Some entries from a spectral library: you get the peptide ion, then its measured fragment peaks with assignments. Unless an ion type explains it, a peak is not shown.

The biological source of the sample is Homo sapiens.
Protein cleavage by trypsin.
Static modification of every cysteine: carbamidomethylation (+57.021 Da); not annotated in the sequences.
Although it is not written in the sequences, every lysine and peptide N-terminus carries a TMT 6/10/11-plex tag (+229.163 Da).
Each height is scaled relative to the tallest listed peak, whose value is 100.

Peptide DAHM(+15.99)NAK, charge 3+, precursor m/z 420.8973
110.072,"100" = imm(H)
230.170,"28" = intact tag
277.151,"8" = b3^2
317.202,"4" = a1
345.198,"44" = b1
376.276,"35" = y1
388.240,"28" = a2
416.235,"74" = b2
447.313,"31" = y2
525.299,"13" = a3
544.328,"5" = y3-NH3
553.294,"32" = b3
561.357,"27" = y3
644.390,"16" = y4-CH4SO
Assignment confidence: 0.99

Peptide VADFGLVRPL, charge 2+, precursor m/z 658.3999
112.087,"19" = imm(R-NH3)
120.081,"15" = imm(F)
229.154,"59" = y2
301.244,"42" = a1
318.181,"12" = int FGL
329.238,"33" = b1
368.228,"22" = y3-NH3
385.255,"8" = y3
400.276,"19" = b2
515.303,"85" = b3
544.328,"13" = b8^2
654.431,"7" = y6
662.372,"12" = b4
719.393,"70" = b5
801.499,"100" = y7
804.480,"22" = a6
832.476,"56" = b6
916.526,"9" = y8
931.545,"18" = b7
987.561,"31" = y9
1070.629,"8" = b8-NH3
Assignment confidence: 0.99